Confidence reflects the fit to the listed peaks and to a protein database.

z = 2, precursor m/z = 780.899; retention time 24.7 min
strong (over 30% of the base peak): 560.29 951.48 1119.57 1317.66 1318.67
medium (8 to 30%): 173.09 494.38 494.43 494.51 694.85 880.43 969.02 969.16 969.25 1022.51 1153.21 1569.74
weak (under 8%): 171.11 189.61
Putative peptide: TAAPTPAASDFSSLPK (fairly high, 90%)
Modifications: none | Chemical formula: C69H109N17O24 | Calculated monoisotopic mass: 1559.7831 Da | Explained intensity: 72% | Bond coverage: 6 of 15 | Organism: Spironucleus salmonicida
Explained peaks:
1119.57 → y11+
560.29 → y11++
951.48 → y9+
1318.67 → y13+ isotope
1317.66 → y13+
1022.51 → y10+
880.43 → y8+
694.85 → y14++
173.09 → b2+

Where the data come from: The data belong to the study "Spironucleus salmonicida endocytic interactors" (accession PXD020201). Taxonomy: Spironucleus salmonicida. Experimental condition: extract: native anti-HA co-immunoprecipitation eluate. The proteins were cleaved with trypsin. Recorded on Orbitrap Fusion Lumos.